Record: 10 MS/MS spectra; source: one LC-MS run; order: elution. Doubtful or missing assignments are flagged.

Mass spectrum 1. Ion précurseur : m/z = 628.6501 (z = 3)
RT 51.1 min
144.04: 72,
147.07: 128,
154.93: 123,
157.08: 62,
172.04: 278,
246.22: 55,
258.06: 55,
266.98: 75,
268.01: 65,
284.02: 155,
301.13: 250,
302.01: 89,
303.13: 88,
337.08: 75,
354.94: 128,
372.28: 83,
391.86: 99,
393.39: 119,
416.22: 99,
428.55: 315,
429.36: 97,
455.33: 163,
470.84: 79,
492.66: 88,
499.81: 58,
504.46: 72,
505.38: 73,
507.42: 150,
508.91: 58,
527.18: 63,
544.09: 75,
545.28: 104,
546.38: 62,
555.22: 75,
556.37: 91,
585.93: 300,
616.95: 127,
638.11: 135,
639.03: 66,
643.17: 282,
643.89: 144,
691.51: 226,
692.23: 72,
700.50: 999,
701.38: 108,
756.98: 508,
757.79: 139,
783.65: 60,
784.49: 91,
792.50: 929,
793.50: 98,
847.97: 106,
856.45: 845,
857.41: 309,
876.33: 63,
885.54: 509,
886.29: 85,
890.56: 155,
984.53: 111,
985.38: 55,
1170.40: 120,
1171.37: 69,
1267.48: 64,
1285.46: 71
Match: NGEAINN(+0.98)GEKPVDELGVK
How sure: good
Next best: NGEAIN(+0.98)NGEKPVDELGVK (speculative)
Backbone bonds with an ion: 13 of 17 | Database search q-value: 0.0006 | Order not shown by the fragments: N6-N7, G8-E9, P11-D13
Peak identities (first sequence):
144.04: 72 a2+,
147.07: 128 y1+,
154.93: 123 b2-NH3+,
157.08: 62 ?,
172.04: 278 b2+,
246.22: 55 y2+,
258.06: 55 ?,
266.98: 75 ?,
268.01: 65 ?,
284.02: 155 b3-NH3+,
301.13: 250 b3+,
302.01: 89 ?,
303.13: 88 y3+,
337.08: 75 ?,
354.94: 128 ?,
372.28: 83 ?,
391.86: 99 ?,
393.39: 119 ?,
416.22: 99 y4+,
428.55: 315 ?,
429.36: 97 ?,
455.33: 163 ?,
470.84: 79 ?,
492.66: 88 y9++,
499.81: 58 ?,
504.46: 72 ?,
505.38: 73 ?,
507.42: 150 ?,
508.91: 58 ?,
527.18: 63 ?,
544.09: 75 ?,
545.28: 104 y5+,
546.38: 62 ?,
555.22: 75 ?,
556.37: 91 ?,
585.93: 300 y11++,
616.95: 127 ?,
638.11: 135 ?,
639.03: 66 ?,
643.17: 282 ?,
643.89: 144 ?,
691.51: 226 y13-H2O++,
692.23: 72 ?,
700.50: 999 y13++,
701.38: 108 ?,
756.98: 508 y14++,
757.79: 139 ?,
783.65: 60 ?,
784.49: 91 ?,
792.50: 929 y15++,
793.50: 98 ?,
847.97: 106 y16-H2O++,
856.45: 845 y8+,
857.41: 309 y8+ isotope,
876.33: 63 y17-H2O++,
885.54: 509 y17++,
886.29: 85 ?,
890.56: 155 ?,
984.53: 111 y9+,
985.38: 55 y9+ isotope,
1170.40: 120 ?,
1171.37: 69 ?,
1267.48: 64 ?,
1285.46: 71 ?

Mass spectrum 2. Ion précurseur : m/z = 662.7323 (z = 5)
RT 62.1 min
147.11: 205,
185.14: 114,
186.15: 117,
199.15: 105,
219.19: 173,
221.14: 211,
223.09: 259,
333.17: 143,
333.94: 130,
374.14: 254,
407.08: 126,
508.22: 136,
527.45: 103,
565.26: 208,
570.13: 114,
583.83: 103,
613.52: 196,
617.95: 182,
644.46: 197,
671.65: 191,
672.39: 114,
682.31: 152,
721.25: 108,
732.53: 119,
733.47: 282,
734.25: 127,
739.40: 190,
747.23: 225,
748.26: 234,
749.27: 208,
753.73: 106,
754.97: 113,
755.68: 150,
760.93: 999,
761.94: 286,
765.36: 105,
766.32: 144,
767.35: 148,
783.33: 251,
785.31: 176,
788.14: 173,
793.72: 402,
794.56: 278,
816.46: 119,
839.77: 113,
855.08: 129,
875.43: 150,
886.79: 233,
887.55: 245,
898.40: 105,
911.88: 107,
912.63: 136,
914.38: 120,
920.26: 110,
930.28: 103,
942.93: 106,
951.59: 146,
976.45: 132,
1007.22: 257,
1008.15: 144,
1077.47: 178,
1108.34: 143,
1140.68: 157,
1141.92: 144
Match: ETGHTGVTFVSYQEGKPIYHTNIVM(+15.99)GIGEK selected as M+1
How sure: firm
Backbone bonds with an ion: 9 of 29 | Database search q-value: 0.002 | Order not shown by the fragments: E1-V7, S11-Q13, E14-H20, N22-I27, G28-E29
Peak identities:
147.11: 205 y1+,
185.14: 114 ?,
186.15: 117 ?,
199.15: 105 ?,
219.19: 173 ?,
221.14: 211 ?,
223.09: 259 ?,
333.17: 143 y3+,
333.94: 130 ?,
374.14: 254 ?,
407.08: 126 b4-H2O+,
508.22: 136 b5-H2O+,
527.45: 103 ?,
565.26: 208 b6-H2O+,
570.13: 114 ?,
583.83: 103 ?,
613.52: 196 ?,
617.95: 182 ?,
644.46: 197 ?,
671.65: 191 ?,
672.39: 114 ?,
682.31: 152 b7+,
721.25: 108 ?,
732.53: 119 ?,
733.47: 282 ?,
734.25: 127 ?,
739.40: 190 ?,
747.23: 225 ?,
748.26: 234 ?,
749.27: 208 ?,
753.73: 106 ?,
754.97: 113 ?,
755.68: 150 ?,
760.93: 999 y20+++,
761.94: 286 ?,
765.36: 105 b8-H2O+,
766.32: 144 ?,
767.35: 148 ?,
783.33: 251 b8+,
785.31: 176 ?,
788.14: 173 ?,
793.72: 402 y21+++,
794.56: 278 ?,
816.46: 119 ?,
839.77: 113 ?,
855.08: 129 ?,
875.43: 150 ?,
886.79: 233 ?,
887.55: 245 ?,
898.40: 105 ?,
911.88: 107 ?,
912.63: 136 ?,
914.38: 120 ?,
920.26: 110 ?,
930.28: 103 b9+,
942.93: 106 ?,
951.59: 146 y17++,
976.45: 132 y9+,
1007.22: 257 ?,
1008.15: 144 ?,
1077.47: 178 y10+,
1108.34: 143 ?,
1140.68: 157 y20++,
1141.92: 144 ?

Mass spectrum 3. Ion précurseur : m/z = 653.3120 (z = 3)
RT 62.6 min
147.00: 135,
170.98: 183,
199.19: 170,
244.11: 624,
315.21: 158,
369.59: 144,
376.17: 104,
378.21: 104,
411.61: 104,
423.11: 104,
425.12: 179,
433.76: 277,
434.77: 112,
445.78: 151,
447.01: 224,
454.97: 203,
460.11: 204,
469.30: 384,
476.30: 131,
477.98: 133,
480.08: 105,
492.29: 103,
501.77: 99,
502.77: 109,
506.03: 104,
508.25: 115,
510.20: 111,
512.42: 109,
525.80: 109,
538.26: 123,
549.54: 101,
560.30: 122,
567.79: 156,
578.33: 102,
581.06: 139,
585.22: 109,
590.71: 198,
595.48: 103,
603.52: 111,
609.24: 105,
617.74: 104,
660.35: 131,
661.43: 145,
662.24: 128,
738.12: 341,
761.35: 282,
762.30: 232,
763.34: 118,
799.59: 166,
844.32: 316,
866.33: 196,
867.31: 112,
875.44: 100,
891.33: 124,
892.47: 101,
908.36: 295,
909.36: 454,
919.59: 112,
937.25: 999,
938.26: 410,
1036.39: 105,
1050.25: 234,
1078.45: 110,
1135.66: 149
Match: DN(+0.98)GHIAEQAIM(+15.99)TTDTVPK
How sure: good
Backbone bonds with an ion: 10 of 17 | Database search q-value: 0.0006 | Order not shown by the fragments: D1-H4, I5-A6, T13-V16
Peak identities:
147.00: 135 y1+,
170.98: 183 ?,
199.19: 170 ?,
244.11: 624 y2+,
315.21: 158 ?,
369.59: 144 b7++,
376.17: 104 ?,
378.21: 104 ?,
411.61: 104 ?,
423.11: 104 ?,
425.12: 179 b4+,
433.76: 277 b8++,
434.77: 112 ?,
445.78: 151 ?,
447.01: 224 ?,
454.97: 203 ?,
460.11: 204 b9-H2O++,
469.30: 384 b9++,
476.30: 131 ?,
477.98: 133 ?,
480.08: 105 ?,
492.29: 103 ?,
501.77: 99 ?,
502.77: 109 ?,
506.03: 104 ?,
508.25: 115 ?,
510.20: 111 a5+,
512.42: 109 ?,
525.80: 109 b10++,
538.26: 123 ?,
549.54: 101 ?,
560.30: 122 ?,
567.79: 156 ?,
578.33: 102 ?,
581.06: 139 ?,
585.22: 109 ?,
590.71: 198 ?,
595.48: 103 ?,
603.52: 111 ?,
609.24: 105 b6+,
617.74: 104 ?,
660.35: 131 y6+,
661.43: 145 ?,
662.24: 128 ?,
738.12: 341 b7+,
761.35: 282 y7+,
762.30: 232 ?,
763.34: 118 ?,
799.59: 166 ?,
844.32: 316 ?,
866.33: 196 b8+,
867.31: 112 b8+ isotope,
875.44: 100 ?,
891.33: 124 y8-NH3+,
892.47: 101 ?,
908.36: 295 y8+,
909.36: 454 ?,
919.59: 112 ?,
937.25: 999 b9+,
938.26: 410 b9+ isotope,
1036.39: 105 ?,
1050.25: 234 ?,
1078.45: 110 ?,
1135.66: 149 ?

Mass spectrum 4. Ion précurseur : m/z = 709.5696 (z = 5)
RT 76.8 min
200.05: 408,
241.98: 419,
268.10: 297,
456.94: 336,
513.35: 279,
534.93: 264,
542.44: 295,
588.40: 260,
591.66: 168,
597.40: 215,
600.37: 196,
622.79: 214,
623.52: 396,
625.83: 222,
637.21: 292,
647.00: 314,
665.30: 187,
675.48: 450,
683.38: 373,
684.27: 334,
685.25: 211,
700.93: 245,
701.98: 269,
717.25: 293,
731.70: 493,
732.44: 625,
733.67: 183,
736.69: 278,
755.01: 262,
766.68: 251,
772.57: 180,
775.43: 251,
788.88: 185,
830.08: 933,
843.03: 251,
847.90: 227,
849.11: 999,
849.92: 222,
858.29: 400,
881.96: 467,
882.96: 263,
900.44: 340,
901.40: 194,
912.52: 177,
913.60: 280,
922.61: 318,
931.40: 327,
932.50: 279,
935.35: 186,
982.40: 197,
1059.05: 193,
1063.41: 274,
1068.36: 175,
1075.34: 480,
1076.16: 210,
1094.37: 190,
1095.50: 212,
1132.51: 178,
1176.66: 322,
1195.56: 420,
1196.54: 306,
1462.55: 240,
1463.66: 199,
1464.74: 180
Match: QAIDGDTAQVGPQIGEHLHLPAVTYAEDIKVEK selected as M+1
How sure: firm
Backbone bonds with an ion: 12 of 32 | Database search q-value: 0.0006 | Order not shown by the fragments: Q1-A2, I3-D6, T7-Q9, P12-Q13, G15-H17, L18-L20, P21-V23, A26-K33
Peak identities:
200.05: 408 b2+,
241.98: 419 ?,
268.10: 297 ?,
456.94: 336 ?,
513.35: 279 ?,
534.93: 264 ?,
542.44: 295 ?,
588.40: 260 ?,
591.66: 168 ?,
597.40: 215 ?,
600.37: 196 b6+,
622.79: 214 ?,
623.52: 396 ?,
625.83: 222 ?,
637.21: 292 ?,
647.00: 314 ?,
665.30: 187 ?,
675.48: 450 ?,
683.38: 373 y12++ or b7-H2O+,
684.27: 334 ?,
685.25: 211 ?,
700.93: 245 ?,
701.98: 269 ?,
717.25: 293 y19+++,
731.70: 493 ?,
732.44: 625 ?,
733.67: 183 ?,
736.69: 278 ?,
755.01: 262 y20+++,
766.68: 251 ?,
772.57: 180 ?,
775.43: 251 ?,
788.88: 185 ?,
830.08: 933 y22+++,
843.03: 251 ?,
847.90: 227 ?,
849.11: 999 y23+++,
849.92: 222 ?,
858.29: 400 ?,
881.96: 467 y24+++,
882.96: 263 ?,
900.44: 340 b9+,
901.40: 194 b9+ isotope,
912.52: 177 ?,
913.60: 280 y16++,
922.61: 318 ?,
931.40: 327 y8+,
932.50: 279 ?,
935.35: 186 ?,
982.40: 197 b10-NH3+ or y17++,
1059.05: 193 ?,
1063.41: 274 ?,
1068.36: 175 ?,
1075.34: 480 y19++,
1076.16: 210 ?,
1094.37: 190 y9+,
1095.50: 212 ?,
1132.51: 178 ?,
1176.66: 322 ?,
1195.56: 420 y10+,
1196.54: 306 y10+ isotope,
1462.55: 240 y13+,
1463.66: 199 y13+ isotope,
1464.74: 180 ?

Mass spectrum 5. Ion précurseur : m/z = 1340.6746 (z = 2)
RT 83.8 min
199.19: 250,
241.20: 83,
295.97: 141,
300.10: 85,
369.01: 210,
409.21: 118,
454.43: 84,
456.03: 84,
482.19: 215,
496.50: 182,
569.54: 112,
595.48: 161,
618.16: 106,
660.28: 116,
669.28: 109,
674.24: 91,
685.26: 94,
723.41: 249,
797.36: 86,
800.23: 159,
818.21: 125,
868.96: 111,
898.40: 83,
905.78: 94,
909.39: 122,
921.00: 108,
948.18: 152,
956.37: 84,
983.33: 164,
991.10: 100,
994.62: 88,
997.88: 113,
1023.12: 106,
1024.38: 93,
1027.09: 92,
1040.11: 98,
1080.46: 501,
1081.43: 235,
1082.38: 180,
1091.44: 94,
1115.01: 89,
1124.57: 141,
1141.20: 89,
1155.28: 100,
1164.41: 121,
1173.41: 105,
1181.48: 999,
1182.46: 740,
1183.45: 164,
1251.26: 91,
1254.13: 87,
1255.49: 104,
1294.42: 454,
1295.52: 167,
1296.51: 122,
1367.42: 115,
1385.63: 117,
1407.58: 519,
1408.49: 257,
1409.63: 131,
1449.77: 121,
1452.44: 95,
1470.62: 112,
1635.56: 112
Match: LIEGSISDNDEVLITGNGENLSYVK selected as M+1
How sure: good
Backbone bonds with an ion: 9 of 24 | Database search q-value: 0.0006 | Order not shown by the fragments: L1-D10, G16-N17, G18-E19, N20-S22, Y23-K25
Peak identities:
199.19: 250 a2+,
241.20: 83 ?,
295.97: 141 ?,
300.10: 85 ?,
369.01: 210 ?,
409.21: 118 y3+,
454.43: 84 ?,
456.03: 84 ?,
482.19: 215 b5-H2O+,
496.50: 182 ?,
569.54: 112 ?,
595.48: 161 ?,
618.16: 106 ?,
660.28: 116 ?,
669.28: 109 ?,
674.24: 91 ?,
685.26: 94 ?,
723.41: 249 y6+,
797.36: 86 b8-H2O+,
800.23: 159 ?,
818.21: 125 ?,
868.96: 111 ?,
898.40: 83 ?,
905.78: 94 ?,
909.39: 122 y8+,
921.00: 108 ?,
948.18: 152 ?,
956.37: 84 ?,
983.33: 164 ?,
991.10: 100 ?,
994.62: 88 ?,
997.88: 113 ?,
1023.12: 106 ?,
1024.38: 93 ?,
1027.09: 92 ?,
1040.11: 98 ?,
1080.46: 501 y10+,
1081.43: 235 y10+ isotope,
1082.38: 180 ?,
1091.44: 94 ?,
1115.01: 89 ?,
1124.57: 141 ?,
1141.20: 89 ?,
1155.28: 100 ?,
1164.41: 121 y11-NH3+,
1173.41: 105 b11+,
1181.48: 999 y11+,
1182.46: 740 y11+ isotope,
1183.45: 164 ?,
1251.26: 91 ?,
1254.13: 87 ?,
1255.49: 104 b12-NH3+,
1294.42: 454 y12+,
1295.52: 167 y12+ isotope,
1296.51: 122 ?,
1367.42: 115 ?,
1385.63: 117 b13+,
1407.58: 519 y13+,
1408.49: 257 y13+ isotope,
1409.63: 131 ?,
1449.77: 121 ?,
1452.44: 95 ?,
1470.62: 112 ?,
1635.56: 112 y15+

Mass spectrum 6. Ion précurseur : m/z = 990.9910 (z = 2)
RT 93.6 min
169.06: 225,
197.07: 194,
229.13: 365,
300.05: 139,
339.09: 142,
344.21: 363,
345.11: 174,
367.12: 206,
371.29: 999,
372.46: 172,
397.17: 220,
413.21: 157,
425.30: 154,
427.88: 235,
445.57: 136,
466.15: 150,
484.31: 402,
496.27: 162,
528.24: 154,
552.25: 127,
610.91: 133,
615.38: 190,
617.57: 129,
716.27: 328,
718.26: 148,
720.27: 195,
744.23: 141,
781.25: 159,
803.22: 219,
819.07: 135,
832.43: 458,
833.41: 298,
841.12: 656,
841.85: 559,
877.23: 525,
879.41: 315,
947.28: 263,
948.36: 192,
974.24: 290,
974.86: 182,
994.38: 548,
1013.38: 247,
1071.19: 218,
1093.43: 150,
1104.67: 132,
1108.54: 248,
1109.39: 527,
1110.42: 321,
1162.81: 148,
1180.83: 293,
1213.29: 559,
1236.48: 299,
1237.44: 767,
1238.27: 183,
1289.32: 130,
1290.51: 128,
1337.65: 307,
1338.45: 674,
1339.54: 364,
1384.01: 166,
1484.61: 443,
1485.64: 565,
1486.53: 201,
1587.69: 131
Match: LDAPVFTQDN(+0.98)YTMLPVR
How sure: firm
Backbone bonds with an ion: 13 of 16 | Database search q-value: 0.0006 | Order not shown by the fragments: L1-D2, P15-R17
Peak identities:
169.06: 225 ?,
197.07: 194 ?,
229.13: 365 b2+,
300.05: 139 b3+,
339.09: 142 ?,
344.21: 363 ?,
345.11: 174 ?,
367.12: 206 ?,
371.29: 999 y3+,
372.46: 172 y3+ isotope,
397.17: 220 b4+,
413.21: 157 ?,
425.30: 154 ?,
427.88: 235 ?,
445.57: 136 ?,
466.15: 150 y4-H2O+,
484.31: 402 y4+,
496.27: 162 b5+,
528.24: 154 ?,
552.25: 127 ?,
610.91: 133 ?,
615.38: 190 y5+,
617.57: 129 ?,
716.27: 328 y6+,
718.26: 148 ?,
720.27: 195 ?,
744.23: 141 b7+,
781.25: 159 ?,
803.22: 219 ?,
819.07: 135 ?,
832.43: 458 ?,
833.41: 298 ?,
841.12: 656 ?,
841.85: 559 y14++,
877.23: 525 y15++,
879.41: 315 y7+,
947.28: 263 ?,
948.36: 192 ?,
974.24: 290 ?,
974.86: 182 ?,
994.38: 548 y8+,
1013.38: 247 ?,
1071.19: 218 ?,
1093.43: 150 ?,
1104.67: 132 ?,
1108.54: 248 ?,
1109.39: 527 y9+,
1110.42: 321 y9+ isotope,
1162.81: 148 ?,
1180.83: 293 ?,
1213.29: 559 ?,
1236.48: 299 ?,
1237.44: 767 y10+,
1238.27: 183 y10+ isotope,
1289.32: 130 ?,
1290.51: 128 ?,
1337.65: 307 ?,
1338.45: 674 y11+,
1339.54: 364 y11+ isotope,
1384.01: 166 ?,
1484.61: 443 ?,
1485.64: 565 y12+,
1486.53: 201 y12+ isotope,
1587.69: 131 ?

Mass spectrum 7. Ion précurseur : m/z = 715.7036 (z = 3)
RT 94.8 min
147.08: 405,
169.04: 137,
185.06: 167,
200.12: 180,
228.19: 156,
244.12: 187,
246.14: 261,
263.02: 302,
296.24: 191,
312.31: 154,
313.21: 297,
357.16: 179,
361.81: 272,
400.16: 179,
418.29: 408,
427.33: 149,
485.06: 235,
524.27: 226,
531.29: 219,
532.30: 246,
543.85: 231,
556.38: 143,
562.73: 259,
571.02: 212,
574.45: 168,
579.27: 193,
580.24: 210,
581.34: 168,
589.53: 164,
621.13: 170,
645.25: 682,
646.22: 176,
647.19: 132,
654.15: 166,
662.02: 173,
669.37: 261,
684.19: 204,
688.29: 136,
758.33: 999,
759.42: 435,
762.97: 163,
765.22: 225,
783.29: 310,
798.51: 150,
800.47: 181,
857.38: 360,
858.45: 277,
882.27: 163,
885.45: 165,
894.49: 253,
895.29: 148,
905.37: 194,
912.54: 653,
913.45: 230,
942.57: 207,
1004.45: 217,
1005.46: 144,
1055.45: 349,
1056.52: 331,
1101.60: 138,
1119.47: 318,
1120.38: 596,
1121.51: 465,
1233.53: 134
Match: QAILDGANEIDM(+15.99)VINIGDVK selected as M+1
How sure: firm
Backbone bonds with an ion: 14 of 19 | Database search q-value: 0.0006 | Order not shown by the fragments: Q1-A2, L4-A7, G17-D18
Peak identities:
147.08: 405 y1+,
169.04: 137 ?,
185.06: 167 ?,
200.12: 180 b2+,
228.19: 156 y2-H2O+,
244.12: 187 ?,
246.14: 261 y2+,
263.02: 302 ?,
296.24: 191 ?,
312.31: 154 ?,
313.21: 297 b3+,
357.16: 179 ?,
361.81: 272 ?,
400.16: 179 y4-H2O+,
418.29: 408 y4+,
427.33: 149 ?,
485.06: 235 ?,
524.27: 226 b5-NH3+,
531.29: 219 y5+,
532.30: 246 ?,
543.85: 231 ?,
556.38: 143 ?,
562.73: 259 ?,
571.02: 212 b11++,
574.45: 168 ?,
579.27: 193 ?,
580.24: 210 b6-H2O+,
581.34: 168 ?,
589.53: 164 ?,
621.13: 170 ?,
645.25: 682 y6+,
646.22: 176 y6+ isotope,
647.19: 132 ?,
654.15: 166 ?,
662.02: 173 ?,
669.37: 261 b7+,
684.19: 204 ?,
688.29: 136 ?,
758.33: 999 y7+,
759.42: 435 y7+ isotope,
762.97: 163 ?,
765.22: 225 ?,
783.29: 310 b8+,
798.51: 150 b15-H2O++,
800.47: 181 ?,
857.38: 360 y8+,
858.45: 277 ?,
882.27: 163 ?,
885.45: 165 ?,
894.49: 253 b9-H2O+,
895.29: 148 ?,
905.37: 194 ?,
912.54: 653 b9+,
913.45: 230 b9+ isotope,
942.57: 207 ?,
1004.45: 217 y9+,
1005.46: 144 y9+ isotope,
1055.45: 349 ?,
1056.52: 331 ?,
1101.60: 138 ?,
1119.47: 318 y10+,
1120.38: 596 ?,
1121.51: 465 ?,
1233.53: 134 ?

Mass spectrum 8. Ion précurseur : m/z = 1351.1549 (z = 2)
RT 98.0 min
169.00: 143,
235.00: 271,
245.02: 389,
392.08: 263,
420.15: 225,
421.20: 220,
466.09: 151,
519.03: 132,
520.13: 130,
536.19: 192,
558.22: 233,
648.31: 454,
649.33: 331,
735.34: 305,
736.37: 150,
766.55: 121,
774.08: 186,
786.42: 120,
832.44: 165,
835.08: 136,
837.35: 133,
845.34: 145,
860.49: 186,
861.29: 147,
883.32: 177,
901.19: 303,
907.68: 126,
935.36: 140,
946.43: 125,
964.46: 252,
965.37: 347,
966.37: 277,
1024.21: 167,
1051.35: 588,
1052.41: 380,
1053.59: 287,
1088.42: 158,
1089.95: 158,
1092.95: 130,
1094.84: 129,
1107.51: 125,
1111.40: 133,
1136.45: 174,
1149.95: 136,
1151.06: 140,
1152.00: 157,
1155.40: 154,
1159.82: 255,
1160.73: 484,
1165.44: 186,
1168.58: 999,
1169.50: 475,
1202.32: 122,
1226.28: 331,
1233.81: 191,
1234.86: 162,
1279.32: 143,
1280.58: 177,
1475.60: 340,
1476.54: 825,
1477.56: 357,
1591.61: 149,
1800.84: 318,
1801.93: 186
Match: AYMPM(+15.99)FGSPLN(+0.98)PVDISGTASPIQYK
How sure: fair
Next best: AYM(+15.99)PMFGSPLN(+0.98)PVDISGTASPIQYK (speculative)
Peak identities (first sequence):
169.00: 143 ?,
235.00: 271 b2+,
245.02: 389 ?,
392.08: 263 ?,
420.15: 225 y3-H2O+,
421.20: 220 ?,
466.09: 151 ?,
519.03: 132 ?,
520.13: 130 ?,
536.19: 192 ?,
558.22: 233 ?,
648.31: 454 y5+,
649.33: 331 ?,
735.34: 305 y6+,
736.37: 150 y6+ isotope,
766.55: 121 ?,
774.08: 186 ?,
786.42: 120 ?,
832.44: 165 ?,
835.08: 136 ?,
837.35: 133 ?,
845.34: 145 ?,
860.49: 186 ?,
861.29: 147 ?,
883.32: 177 b8-H2O+,
901.19: 303 b8+,
907.68: 126 ?,
935.36: 140 ?,
946.43: 125 y9-H2O+,
964.46: 252 y9+,
965.37: 347 ?,
966.37: 277 ?,
1024.21: 167 ?,
1051.35: 588 y10+,
1052.41: 380 y10+ isotope,
1053.59: 287 ?,
1088.42: 158 ?,
1089.95: 158 ?,
1092.95: 130 ?,
1094.84: 129 ?,
1107.51: 125 ?,
1111.40: 133 b10+,
1136.45: 174 ?,
1149.95: 136 ?,
1151.06: 140 ?,
1152.00: 157 ?,
1155.40: 154 ?,
1159.82: 255 ?,
1160.73: 484 ?,
1165.44: 186 ?,
1168.58: 999 y22++,
1169.50: 475 ?,
1202.32: 122 ?,
1226.28: 331 b11+,
1233.81: 191 ?,
1234.86: 162 ?,
1279.32: 143 y12+,
1280.58: 177 ?,
1475.60: 340 y14+,
1476.54: 825 ?,
1477.56: 357 ?,
1591.61: 149 ?,
1800.84: 318 y17+,
1801.93: 186 y17+ isotope

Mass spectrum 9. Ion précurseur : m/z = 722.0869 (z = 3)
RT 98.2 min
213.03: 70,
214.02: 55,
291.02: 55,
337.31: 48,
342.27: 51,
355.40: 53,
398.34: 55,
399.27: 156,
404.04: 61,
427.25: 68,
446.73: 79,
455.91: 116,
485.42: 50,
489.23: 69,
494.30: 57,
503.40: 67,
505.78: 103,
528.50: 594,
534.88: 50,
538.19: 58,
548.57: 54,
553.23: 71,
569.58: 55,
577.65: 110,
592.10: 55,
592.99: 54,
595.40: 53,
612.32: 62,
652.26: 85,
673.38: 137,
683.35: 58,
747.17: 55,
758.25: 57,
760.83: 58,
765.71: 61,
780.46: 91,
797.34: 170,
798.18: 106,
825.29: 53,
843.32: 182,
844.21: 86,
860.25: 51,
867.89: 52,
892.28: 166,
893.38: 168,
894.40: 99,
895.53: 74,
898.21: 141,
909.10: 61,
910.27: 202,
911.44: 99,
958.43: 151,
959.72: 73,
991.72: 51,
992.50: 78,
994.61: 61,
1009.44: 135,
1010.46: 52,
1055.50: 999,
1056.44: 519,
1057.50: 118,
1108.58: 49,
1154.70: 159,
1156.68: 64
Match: QIIEQANLVVPDGIGLVIGSK selected as M+1
How sure: firm
Backbone bonds with an ion: 10 of 20 | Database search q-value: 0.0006 | Order not shown by the fragments: Q1-Q5, G13-I14, G15-I18, G19-K21
Peak identities:
213.03: 70 ?,
214.02: 55 ?,
291.02: 55 y3+,
337.31: 48 ?,
342.27: 51 ?,
355.40: 53 ?,
398.34: 55 ?,
399.27: 156 b7++,
404.04: 61 ?,
427.25: 68 ?,
446.73: 79 ?,
455.91: 116 ?,
485.42: 50 ?,
489.23: 69 ?,
494.30: 57 ?,
503.40: 67 ?,
505.78: 103 ?,
528.50: 594 y11++,
534.88: 50 ?,
538.19: 58 ?,
548.57: 54 ?,
553.23: 71 ?,
569.58: 55 ?,
577.65: 110 y12++,
592.10: 55 ?,
592.99: 54 ?,
595.40: 53 ?,
612.32: 62 b5+,
652.26: 85 b12-H2O++ or b12-NH3++,
673.38: 137 y7+,
683.35: 58 b6+,
747.17: 55 ?,
758.25: 57 ?,
760.83: 58 ?,
765.71: 61 ?,
780.46: 91 ?,
797.34: 170 b7+,
798.18: 106 b7+ isotope,
825.29: 53 ?,
843.32: 182 y9+,
844.21: 86 y9+ isotope,
860.25: 51 ?,
867.89: 52 ?,
892.28: 166 ?,
893.38: 168 b8-NH3+,
894.40: 99 b8-NH3+ isotope,
895.53: 74 ?,
898.21: 141 ?,
909.10: 61 ?,
910.27: 202 b8+,
911.44: 99 b8+ isotope,
958.43: 151 y10+,
959.72: 73 ?,
991.72: 51 ?,
992.50: 78 b9-NH3+,
994.61: 61 ?,
1009.44: 135 b9+,
1010.46: 52 b9+ isotope,
1055.50: 999 y11+,
1056.44: 519 y11+ isotope,
1057.50: 118 ?,
1108.58: 49 b10+,
1154.70: 159 y12+,
1156.68: 64 ?

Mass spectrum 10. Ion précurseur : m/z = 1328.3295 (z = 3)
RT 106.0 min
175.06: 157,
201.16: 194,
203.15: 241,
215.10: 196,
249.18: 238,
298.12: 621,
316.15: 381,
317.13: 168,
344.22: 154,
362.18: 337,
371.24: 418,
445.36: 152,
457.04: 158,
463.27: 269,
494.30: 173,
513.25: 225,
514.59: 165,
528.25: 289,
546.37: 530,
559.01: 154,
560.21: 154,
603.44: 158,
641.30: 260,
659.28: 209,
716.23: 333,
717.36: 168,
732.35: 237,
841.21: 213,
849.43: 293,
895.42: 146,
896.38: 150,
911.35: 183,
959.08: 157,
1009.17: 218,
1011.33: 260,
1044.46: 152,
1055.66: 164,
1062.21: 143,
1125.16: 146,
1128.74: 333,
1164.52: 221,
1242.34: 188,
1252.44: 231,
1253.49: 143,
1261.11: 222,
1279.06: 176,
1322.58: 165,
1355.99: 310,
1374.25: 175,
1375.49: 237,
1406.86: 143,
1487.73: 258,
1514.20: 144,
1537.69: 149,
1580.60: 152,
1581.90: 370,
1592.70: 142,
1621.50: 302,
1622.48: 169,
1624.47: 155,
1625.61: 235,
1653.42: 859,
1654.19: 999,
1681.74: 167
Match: TTIFTLGSADYTVEGVAMKLDAPVFTQDN(+0.98)YTM(+15.99)LPVR selected as M+1
How sure: tentative
Next best: TTIFTLGSADYTVEGVAMKLDAPVFTQDNYTM(+15.99)LPVR selected as M+2 (speculative); TTIFTLGSADYTVEGVAMKLDAPVFTQ(+0.98)DNYTM(+15.99)LPVR selected as M+1 (speculative)
Peak identities (first sequence):
175.06: 157 y1+ or a2+,
201.16: 194 ?,
203.15: 241 b2+,
215.10: 196 ?,
249.18: 238 ?,
298.12: 621 b3-H2O+,
316.15: 381 b3+,
317.13: 168 ?,
344.22: 154 ?,
362.18: 337 ?,
371.24: 418 y3+,
445.36: 152 ?,
457.04: 158 ?,
463.27: 269 b4+,
494.30: 173 ?,
513.25: 225 ?,
514.59: 165 ?,
528.25: 289 ?,
546.37: 530 b5-H2O+,
559.01: 154 ?,
560.21: 154 ?,
603.44: 158 ?,
641.30: 260 ?,
659.28: 209 b6-H2O+,
716.23: 333 ?,
717.36: 168 ?,
732.35: 237 y6+,
841.21: 213 ?,
849.43: 293 y14++,
895.42: 146 y7+,
896.38: 150 ?,
911.35: 183 ?,
959.08: 157 ?,
1009.17: 218 ?,
1011.33: 260 ?,
1044.46: 152 ?,
1055.66: 164 ?,
1062.21: 143 ?,
1125.16: 146 ?,
1128.74: 333 y19++,
1164.52: 221 y20++,
1242.34: 188 y22++,
1252.44: 231 ?,
1253.49: 143 ?,
1261.11: 222 ?,
1279.06: 176 ?,
1322.58: 165 ?,
1355.99: 310 y24++,
1374.25: 175 ?,
1375.49: 237 ?,
1406.86: 143 y25++,
1487.73: 258 ?,
1514.20: 144 ?,
1537.69: 149 ?,
1580.60: 152 ?,
1581.90: 370 ?,
1592.70: 142 ?,
1621.50: 302 ?,
1622.48: 169 ?,
1624.47: 155 ?,
1625.61: 235 ?,
1653.42: 859 y30++,
1654.19: 999 ?,
1681.74: 167 ?

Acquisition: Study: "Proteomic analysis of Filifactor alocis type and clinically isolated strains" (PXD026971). In terms of species, the sample is from Filifactor alocis. Sample details: material: cells; medium: fastidious anaerobe agar; time: 3 days; extract: tryptic digest (PreOmics iST). Peptides were generated by digestion with trypsin. Mass spectrometer Orbitrap Fusion, fragmentation HCD. Fragment tolerance: 0.5 m/z.